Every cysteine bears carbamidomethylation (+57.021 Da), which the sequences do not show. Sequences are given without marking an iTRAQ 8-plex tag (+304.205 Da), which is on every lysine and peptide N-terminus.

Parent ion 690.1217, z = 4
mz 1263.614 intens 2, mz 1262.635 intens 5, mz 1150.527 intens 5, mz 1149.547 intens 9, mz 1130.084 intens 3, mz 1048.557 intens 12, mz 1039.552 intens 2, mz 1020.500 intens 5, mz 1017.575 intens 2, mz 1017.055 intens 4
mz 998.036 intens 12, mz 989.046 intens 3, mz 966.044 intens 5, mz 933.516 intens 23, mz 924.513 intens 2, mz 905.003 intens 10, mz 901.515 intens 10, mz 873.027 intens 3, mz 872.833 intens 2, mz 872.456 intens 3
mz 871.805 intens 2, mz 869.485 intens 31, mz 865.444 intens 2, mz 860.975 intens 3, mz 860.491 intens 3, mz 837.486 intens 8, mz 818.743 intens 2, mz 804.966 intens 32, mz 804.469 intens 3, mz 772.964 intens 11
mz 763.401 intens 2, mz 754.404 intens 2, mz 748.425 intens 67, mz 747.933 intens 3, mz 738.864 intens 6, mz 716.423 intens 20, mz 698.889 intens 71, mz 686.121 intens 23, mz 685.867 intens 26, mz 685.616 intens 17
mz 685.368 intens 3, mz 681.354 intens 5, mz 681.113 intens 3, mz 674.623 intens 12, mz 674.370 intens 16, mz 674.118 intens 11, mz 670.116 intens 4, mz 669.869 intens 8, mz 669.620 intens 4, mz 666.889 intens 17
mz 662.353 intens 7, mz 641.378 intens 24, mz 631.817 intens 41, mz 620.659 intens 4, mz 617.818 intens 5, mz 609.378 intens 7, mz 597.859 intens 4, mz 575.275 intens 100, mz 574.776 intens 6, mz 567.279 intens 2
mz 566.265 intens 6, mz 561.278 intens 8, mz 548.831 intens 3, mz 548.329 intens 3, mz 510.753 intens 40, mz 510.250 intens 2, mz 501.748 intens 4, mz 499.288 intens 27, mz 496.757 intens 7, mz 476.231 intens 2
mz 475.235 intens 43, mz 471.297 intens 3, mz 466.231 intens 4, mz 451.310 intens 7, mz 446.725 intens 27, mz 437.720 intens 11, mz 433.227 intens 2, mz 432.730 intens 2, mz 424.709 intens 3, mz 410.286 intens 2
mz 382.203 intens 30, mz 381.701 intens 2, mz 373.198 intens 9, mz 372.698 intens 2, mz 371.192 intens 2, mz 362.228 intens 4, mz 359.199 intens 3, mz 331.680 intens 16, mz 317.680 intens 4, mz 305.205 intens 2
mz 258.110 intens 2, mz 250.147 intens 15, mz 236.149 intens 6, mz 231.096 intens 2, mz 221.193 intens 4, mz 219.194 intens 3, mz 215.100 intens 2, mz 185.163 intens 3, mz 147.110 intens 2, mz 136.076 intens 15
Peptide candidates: {"GHYTEGAELVDSVM[Oxidation]EVIRK": "firm"}
Modified residues: oxidation on M14 | Explained intensity: 87% | Order not shown by the fragments: M14-E15, V16-R18
What each peak is: {"Imm-Y": 136.076, "int. VD": 215.100, "int. TE": 231.096, "b2++": 250.147, "b3++": 331.680, "b1": 362.228, "int. GAEL": 371.192, "b4-H2O++": 373.198, "b4++": 382.203, "y4++": 410.286, "b5-H2O++": 437.720, "b5++": 446.725, "y1": 451.310, "b6-H2O++": 466.231, "a2": 471.297, "b6++": 475.235, "b2": 499.288, "b7-H2O++": 501.748, "b7++": 510.753, "y6++": 548.329, "y6++ 13C": 548.831, "b8-H2O++": 566.265, "b8++": 575.275, "y7++": 597.859, "y8-CH4SO++": 609.378, "b9++": 631.817, "y8++": 641.378, "b3": 662.353, "y9-CH4SO++": 666.889, "precursor-CH4SO++++": 674.118, "precursor-CH4SO++++ 13C": 674.370, "precursor-CH4SO++++ 13C2": 674.623, "b10++": 681.354, "precursor-H2O++++": 685.616, "precursor-NH3++++": 685.867, "precursor-NH3++++ 13C": 686.121, "y9++": 698.889, "y10-CH4SO++": 716.423, "b11++": 738.864, "y10++": 748.425, "b4": 763.401, "y11-CH4SO++": 772.964, "y11++": 804.966, "y12-CH4SO++": 837.486, "y12-NH3++": 860.975, "y12++": 869.485, "y14-CH4SO++": 901.515, "y13++": 905.003, "y14-H2O++": 924.513, "y14++": 933.516, "y15++": 998.036, "b7": 1020.500, "y16-H2O++": 1039.552, "y16++": 1048.557, "y17++": 1130.084, "b8": 1149.547, "b9": 1262.635}

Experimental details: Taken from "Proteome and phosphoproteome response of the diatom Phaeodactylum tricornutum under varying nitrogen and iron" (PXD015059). Biological source: Phaeodactylum tricornutum. The sample: material: cells. Enzyme used for proteolysis: trypsin. Spectra were acquired on LTQ Orbitrap Velos.